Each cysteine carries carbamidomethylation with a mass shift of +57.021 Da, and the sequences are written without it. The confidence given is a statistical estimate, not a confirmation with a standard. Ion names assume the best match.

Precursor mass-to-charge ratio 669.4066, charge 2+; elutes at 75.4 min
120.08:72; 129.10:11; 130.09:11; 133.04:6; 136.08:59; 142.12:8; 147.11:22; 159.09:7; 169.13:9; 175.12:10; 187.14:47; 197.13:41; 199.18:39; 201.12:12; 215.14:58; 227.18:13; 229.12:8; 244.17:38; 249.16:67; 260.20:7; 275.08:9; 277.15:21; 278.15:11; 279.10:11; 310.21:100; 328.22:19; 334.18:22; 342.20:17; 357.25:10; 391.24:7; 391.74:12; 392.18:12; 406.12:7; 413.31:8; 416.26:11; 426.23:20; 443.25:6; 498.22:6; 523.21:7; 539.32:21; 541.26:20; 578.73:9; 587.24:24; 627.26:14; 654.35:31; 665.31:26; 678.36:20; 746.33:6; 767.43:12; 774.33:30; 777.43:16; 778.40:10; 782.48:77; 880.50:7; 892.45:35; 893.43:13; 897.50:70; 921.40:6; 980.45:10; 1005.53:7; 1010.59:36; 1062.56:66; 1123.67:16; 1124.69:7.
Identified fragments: 147.11 y1 +K, 244.17 y2 +P, 357.25 y3 +L, 782.48 y7, 391.74 y7(2+), 897.50 y8 +D, 1010.59 y9 +I, 1123.67 y10 +L, 215.14 b2 +LT, 328.22 b3 +L, 129.10 y1-18, 130.09 y1-17, 197.13 b2-18, 310.21 b3-18, 187.14 a2, 342.20 int(LID), 426.23 int(PTNL), 443.25 int(TLID), 539.32 int(PTNLL)
ID: LTLIDPTNLLPK (high, 99%)
Molecular formula: C62H108N14O18 | Share of listed intensity explained: 44% | Source protein: Uncharacterized protein (PSYICH_LOCUS4608, A0A9P0G9U7) | Protein's organism: Psylliodes chrysocephalus | Order taken from the database: L1-T2, P6-L9
Another precursor seems to contribute: YLGLDVFDQLR (2+), giving 175.12 y1, 277.15 b2, 334.18 b3, 416.26 y3, 678.36 y5, 777.43 y6, 892.45 y7, 1005.53 y8, 1062.56 y9

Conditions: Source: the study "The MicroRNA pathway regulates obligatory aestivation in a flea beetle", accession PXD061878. Organism of origin: Psylliodes chrysocephalus. The sample: material: whole body, adult females (pool of 4). Proteolytic enzyme: trypsin. Spectra were acquired by HCD fragmentation; the instrument was Q Exactive.